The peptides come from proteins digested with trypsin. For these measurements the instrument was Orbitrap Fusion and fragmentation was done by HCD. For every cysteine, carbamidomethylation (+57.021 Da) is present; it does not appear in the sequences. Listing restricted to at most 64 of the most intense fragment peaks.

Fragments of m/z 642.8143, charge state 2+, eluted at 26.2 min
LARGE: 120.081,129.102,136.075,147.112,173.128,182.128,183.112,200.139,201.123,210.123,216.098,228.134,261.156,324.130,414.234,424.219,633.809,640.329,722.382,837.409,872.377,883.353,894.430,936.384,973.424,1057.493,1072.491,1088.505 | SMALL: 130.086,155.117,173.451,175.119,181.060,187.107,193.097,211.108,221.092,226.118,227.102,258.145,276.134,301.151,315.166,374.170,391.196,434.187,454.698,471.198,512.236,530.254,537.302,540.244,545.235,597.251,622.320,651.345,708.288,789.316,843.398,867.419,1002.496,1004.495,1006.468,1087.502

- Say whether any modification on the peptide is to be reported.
  Yes. What should be reported: deamidation on N5.

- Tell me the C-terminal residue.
  Lysine, i.e. K.

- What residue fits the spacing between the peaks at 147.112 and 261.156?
  Measured gap 114.044 versus residue mass 114.043: a match to asparagine (N).

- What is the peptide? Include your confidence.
  QVYGN[+0.9840]ANLYNK
Estimated confidence: very strong, 99%

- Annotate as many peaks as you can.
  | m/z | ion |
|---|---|
| 147.112 | y1 |
| 261.156 | y2 |
| 424.219 | y3 |
| 537.302 | y4 |
| 651.345 | y5 |
| 722.382 | y6 |
| 837.409 | y7 |
| 894.430 | y8 |
| 1057.493 | y9 |
| 228.134 | b2 |
| 391.196 | b3 |
| 129.102 | y1-H2O |
| 130.086 | y1-NH3 |
| 210.123 | b2-H2O |
| 211.108 | b2-NH3 |
| 374.170 | b3-NH3 |
| 545.235 | b5-H2O |
| 843.398 | b8-H2O |
| 1006.468 | b9-H2O |
| 200.139 | a2 |
| 633.809 | prec-H2O^2 |
| 193.097 | int YG-CO |
| 221.092 | int YG |
| 136.075 | Imm-Y |

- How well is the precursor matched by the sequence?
  The mass error is -0.4 ppm, as the calculated m/z is 642.8146.

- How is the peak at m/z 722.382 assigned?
  Identity of m/z 722.382: y6 - the last 6 residues (ANLYNK), charge 1+.

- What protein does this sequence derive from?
  Potassium binding protein Kbp (kbp, P0ADE6), residues 113 to 123.

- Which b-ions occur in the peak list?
  b2 and b3.